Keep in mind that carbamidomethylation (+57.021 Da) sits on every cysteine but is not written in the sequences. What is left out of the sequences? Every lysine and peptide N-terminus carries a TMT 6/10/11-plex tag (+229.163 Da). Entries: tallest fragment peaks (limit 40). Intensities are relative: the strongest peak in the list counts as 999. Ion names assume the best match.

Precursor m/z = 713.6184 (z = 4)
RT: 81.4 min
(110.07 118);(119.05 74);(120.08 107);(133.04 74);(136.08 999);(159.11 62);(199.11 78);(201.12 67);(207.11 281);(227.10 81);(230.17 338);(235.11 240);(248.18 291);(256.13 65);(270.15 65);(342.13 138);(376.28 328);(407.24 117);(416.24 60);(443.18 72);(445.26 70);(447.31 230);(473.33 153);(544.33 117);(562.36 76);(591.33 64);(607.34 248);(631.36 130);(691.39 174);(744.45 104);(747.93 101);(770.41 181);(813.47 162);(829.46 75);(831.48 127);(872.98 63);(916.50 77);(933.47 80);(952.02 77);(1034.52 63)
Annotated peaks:
- imm C(cam), 133.04
- imm Y, 136.08
- int TP, 199.11
- int SL, 201.12
- int PE, 227.10
- tag ion, 230.17
- int PED, 342.13
- y1, 376.28
- int TPED, 443.18
- b2, 445.26
- y2, 447.31
- b3, 544.33
- y3, 607.34
- b4, 631.36
- b5, 744.45
- y4, 770.41
- b6-H2O, 813.47
- b6, 831.48
- y5, 933.47
- y6, 1034.52
Shortlist:
  SQVSLSVSSVTPEDTATYYCAK (near certain, 99%)
Molecular formula: C118[13C]8H201N27[15N]2O43S; Precursor mass error: +2.9 ppm; Observed mass: 2850.444 Da

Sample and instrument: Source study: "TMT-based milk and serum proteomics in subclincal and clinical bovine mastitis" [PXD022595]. The biological source of the sample is Bos taurus. BCA protein assay; 35 µg protein reduced (DTT), alkylated (IAA), acetone-precipitated, trypsin-digested; TMT sixplex labelling with pooled internal standard; DDA LC-MS/MS on Q Exactive. Sample conditions: material: serum. Proteolysis: trypsin. Instrument: Q Exactive.